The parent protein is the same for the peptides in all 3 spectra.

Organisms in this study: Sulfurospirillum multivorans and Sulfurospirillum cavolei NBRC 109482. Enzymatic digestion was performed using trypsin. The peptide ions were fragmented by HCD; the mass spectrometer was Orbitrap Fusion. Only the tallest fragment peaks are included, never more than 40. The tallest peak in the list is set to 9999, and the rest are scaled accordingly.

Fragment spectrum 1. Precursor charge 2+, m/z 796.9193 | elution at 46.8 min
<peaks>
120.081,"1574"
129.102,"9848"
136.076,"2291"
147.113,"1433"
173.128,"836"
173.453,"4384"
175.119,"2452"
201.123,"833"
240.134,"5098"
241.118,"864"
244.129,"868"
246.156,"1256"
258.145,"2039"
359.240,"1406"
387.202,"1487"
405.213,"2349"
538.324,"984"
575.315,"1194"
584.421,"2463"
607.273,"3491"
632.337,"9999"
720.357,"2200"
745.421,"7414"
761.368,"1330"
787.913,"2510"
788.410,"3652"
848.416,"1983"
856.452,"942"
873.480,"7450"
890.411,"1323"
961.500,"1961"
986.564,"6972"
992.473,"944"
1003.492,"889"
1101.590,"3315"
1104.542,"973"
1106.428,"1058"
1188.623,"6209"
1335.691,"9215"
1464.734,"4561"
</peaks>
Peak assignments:
175.119  y1
246.156  y2
359.240  y3
575.315  y5
632.337  y6
745.421  y7
873.480  y8
986.564  y9
1101.590  y10
1188.623  y11
1335.691  y12
1464.734  y13
258.145  b2
405.213  b3
607.273  b5
720.357  b6
848.416  b7
961.500  b8
856.452  y8-NH3
240.134  b2-H2O
241.118  b2-NH3
387.202  b3-H2O
787.913  precursor-H2O^2
788.410  precursor-NH3^2
120.081  F immonium
Best hit: KEFSDLQIGSEIAR, probability 0.99

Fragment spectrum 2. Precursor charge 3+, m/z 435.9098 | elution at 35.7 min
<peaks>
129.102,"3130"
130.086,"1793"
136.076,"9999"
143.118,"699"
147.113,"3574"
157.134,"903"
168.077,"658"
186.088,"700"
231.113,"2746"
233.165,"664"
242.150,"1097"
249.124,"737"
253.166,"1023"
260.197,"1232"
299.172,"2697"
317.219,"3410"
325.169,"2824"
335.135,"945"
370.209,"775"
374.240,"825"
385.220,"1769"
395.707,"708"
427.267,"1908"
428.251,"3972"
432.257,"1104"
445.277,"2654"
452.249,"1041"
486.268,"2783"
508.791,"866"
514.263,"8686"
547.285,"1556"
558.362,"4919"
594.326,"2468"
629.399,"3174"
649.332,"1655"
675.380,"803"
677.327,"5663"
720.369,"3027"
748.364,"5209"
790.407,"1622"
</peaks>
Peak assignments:
147.113  y1
260.197  y2
317.219  y3
445.277  y4
558.362  y5
629.399  y6
385.220  b3
514.263  b4
677.327  b5
748.364  b6
129.102  y1-H2O
130.086  y1-NH3
427.267  y4-H2O
428.251  y4-NH3
452.249  y8-H2O^2
253.166  b2-NH3
249.124  b4-NH3^2
486.268  a4
649.332  a5
720.369  a6
186.088  QG internal
242.150  LQ internal
299.172  LQG internal
370.209  ALQG internal
136.076  Y immonium
Best hit: LRDEYALQGIK, probability 0.99
Likely co-fragmented peptide: GSFLIDKDGTVR, 3+, precursor 436.57. Ions: y4 432.257, y5 547.285, y6 675.380, y7 790.407

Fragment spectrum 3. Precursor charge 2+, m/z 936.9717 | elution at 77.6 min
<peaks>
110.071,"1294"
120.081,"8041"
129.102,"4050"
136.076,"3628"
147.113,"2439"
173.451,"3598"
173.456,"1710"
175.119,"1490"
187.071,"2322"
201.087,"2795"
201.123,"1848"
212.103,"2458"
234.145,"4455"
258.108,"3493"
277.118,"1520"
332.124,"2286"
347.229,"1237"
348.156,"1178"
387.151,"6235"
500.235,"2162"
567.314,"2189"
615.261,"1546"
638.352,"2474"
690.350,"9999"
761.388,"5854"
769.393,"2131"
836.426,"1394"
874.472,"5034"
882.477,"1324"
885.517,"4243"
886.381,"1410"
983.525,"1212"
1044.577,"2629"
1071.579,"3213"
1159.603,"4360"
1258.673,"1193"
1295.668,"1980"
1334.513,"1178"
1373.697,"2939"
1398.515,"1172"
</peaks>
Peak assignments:
147.113  y1
234.145  y2
690.350  y6
761.388  y7
874.472  y8
1044.577  y10
1159.603  y11
1258.673  y12
1373.697  y13
187.071  b2
258.108  b3
387.151  b4
500.235  b5
615.261  b6
886.381  b9
129.102  y1-H2O
201.087  AE internal
Best hit: DAAEIDVDGIIAPMVESK, probability 0.99

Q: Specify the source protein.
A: HpcH_HpaI superfamily domain-containing protein (SMUL_2556, A0AA86AQH0, Sulfurospirillum multivorans).

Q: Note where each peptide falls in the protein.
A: LRDEYALQGIK (15-25), DAAEIDVDGIIAPMVESK (67-84), KEFSDLQIGSEIAR (235-248).

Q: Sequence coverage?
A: Coverage by residue: 43 of 256 (17%).